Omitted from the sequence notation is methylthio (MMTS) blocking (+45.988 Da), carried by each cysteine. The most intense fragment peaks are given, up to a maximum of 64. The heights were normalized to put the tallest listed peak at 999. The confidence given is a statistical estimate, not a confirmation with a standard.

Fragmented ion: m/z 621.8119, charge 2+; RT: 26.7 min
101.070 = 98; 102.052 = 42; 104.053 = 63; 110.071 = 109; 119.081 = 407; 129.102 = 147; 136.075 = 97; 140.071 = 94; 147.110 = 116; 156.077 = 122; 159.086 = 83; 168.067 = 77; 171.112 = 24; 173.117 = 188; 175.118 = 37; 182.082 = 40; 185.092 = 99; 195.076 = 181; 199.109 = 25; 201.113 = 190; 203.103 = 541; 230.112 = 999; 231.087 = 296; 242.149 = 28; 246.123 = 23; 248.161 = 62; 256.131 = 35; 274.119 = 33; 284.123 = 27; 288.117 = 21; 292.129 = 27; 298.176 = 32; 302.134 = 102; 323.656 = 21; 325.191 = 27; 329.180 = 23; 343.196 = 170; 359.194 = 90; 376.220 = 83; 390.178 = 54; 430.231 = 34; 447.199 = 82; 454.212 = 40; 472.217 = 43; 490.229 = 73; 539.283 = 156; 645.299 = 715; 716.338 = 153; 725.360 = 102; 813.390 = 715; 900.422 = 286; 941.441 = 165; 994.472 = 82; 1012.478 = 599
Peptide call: TQLSPAPTGSFH
Match probability: 99%
Calculated monoisotopic mass: 1241.6041 Da
Matched intensity: 48%
Termini: one end was not made by the enzyme
Fragment ions:
101.070 = 98 [immonium Q]; 102.052 = 42 [?]; 104.053 = 63 [?]; 110.071 = 109 [immonium H]; 119.081 = 407 [?]; 129.102 = 147 [?]; 136.075 = 97 [?]; 140.071 = 94 [?]; 147.110 = 116 [?]; 156.077 = 122 [y1]; 159.086 = 83 [?]; 168.067 = 77 [?]; 171.112 = 24 [PT-CO internal]; 173.117 = 188 [?]; 175.118 = 37 [?]; 182.082 = 40 [?]; 185.092 = 99 [SP internal]; 195.076 = 181 [?]; 199.109 = 25 [PT internal]; 201.113 = 190 [?]; 203.103 = 541 [?]; 230.112 = 999 [b2]; 231.087 = 296 [?]; 242.149 = 28 [QL internal]; 246.123 = 23 [?]; 248.161 = 62 [?]; 256.131 = 35 [SPA internal]; 274.119 = 33 [GSF-H2O internal]; 284.123 = 27 [?]; 288.117 = 21 [?]; 292.129 = 27 [GSF internal]; 298.176 = 32 [LSP internal]; 302.134 = 102 [?]; 323.656 = 21 [?]; 325.191 = 27 [b3-H2O]; 329.180 = 23 [QLS internal]; 343.196 = 170 [b3]; 359.194 = 90 [?]; 376.220 = 83 [?]; 390.178 = 54 [y3]; 430.231 = 34 [b4]; 447.199 = 82 [y4]; 454.212 = 40 [?]; 472.217 = 43 [?]; 490.229 = 73 [PTGSF internal]; 539.283 = 156 [?]; 645.299 = 715 [y6]; 716.338 = 153 [y7]; 725.360 = 102 [?]; 813.390 = 715 [y8]; 900.422 = 286 [y9]; 941.441 = 165 [?]; 994.472 = 82 [?]; 1012.478 = 599 [?]

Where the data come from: Sample species: Acipenser baerii. Digestion: trypsin. MS used: Orbitrap Exploris 480.